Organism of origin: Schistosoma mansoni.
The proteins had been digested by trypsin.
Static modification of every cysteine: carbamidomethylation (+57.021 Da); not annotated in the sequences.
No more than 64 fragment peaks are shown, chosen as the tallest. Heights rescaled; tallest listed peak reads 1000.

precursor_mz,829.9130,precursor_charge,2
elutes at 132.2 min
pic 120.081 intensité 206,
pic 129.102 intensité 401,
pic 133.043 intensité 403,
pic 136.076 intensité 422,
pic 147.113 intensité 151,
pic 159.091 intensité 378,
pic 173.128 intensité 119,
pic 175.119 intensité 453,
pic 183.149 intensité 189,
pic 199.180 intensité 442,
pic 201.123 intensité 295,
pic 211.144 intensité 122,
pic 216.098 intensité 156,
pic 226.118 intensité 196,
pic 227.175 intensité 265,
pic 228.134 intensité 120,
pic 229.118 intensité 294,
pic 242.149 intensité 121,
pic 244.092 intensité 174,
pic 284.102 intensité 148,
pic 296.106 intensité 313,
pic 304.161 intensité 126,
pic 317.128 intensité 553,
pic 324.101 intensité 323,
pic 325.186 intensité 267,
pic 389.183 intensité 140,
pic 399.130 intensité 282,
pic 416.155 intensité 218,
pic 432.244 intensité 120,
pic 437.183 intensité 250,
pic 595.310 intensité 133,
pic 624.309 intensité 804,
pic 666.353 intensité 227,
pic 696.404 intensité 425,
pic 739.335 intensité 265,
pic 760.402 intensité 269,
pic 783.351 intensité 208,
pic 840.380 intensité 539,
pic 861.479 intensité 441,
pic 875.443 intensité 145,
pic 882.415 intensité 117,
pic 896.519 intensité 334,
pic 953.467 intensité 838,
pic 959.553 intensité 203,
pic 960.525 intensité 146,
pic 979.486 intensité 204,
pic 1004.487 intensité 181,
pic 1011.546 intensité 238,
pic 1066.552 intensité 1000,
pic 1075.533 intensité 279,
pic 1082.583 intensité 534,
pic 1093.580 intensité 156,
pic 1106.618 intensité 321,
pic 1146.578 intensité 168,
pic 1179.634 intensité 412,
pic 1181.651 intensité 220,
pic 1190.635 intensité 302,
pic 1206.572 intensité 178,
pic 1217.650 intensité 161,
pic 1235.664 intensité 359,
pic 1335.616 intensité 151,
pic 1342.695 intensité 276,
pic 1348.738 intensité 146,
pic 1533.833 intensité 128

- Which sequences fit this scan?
  1) GVCYIILTDSQFSR: 99%

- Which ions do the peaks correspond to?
  120.081 -> imm. F, 129.102 -> a2, 133.043 -> imm. C(cam), 136.076 -> imm. Y, 175.119 -> y1, 317.128 -> b3, 437.183 -> CYI internal, 624.309 -> y5, 739.335 -> y6, 840.380 -> y7, 953.467 -> y8, 1066.552 -> y9, 1179.634 -> y10, 1342.695 -> y11

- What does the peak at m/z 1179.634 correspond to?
  At m/z 1179.634: y10, corresponding to the last 10 residues (IILTDSQFSR), charge 1+.

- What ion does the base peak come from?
  m/z 1066.552 is identified as y9, representing the last 9 residues (ILTDSQFSR), charge 1+.

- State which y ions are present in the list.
  y1, y5, y6, y7, y8, y9, y10 and y11.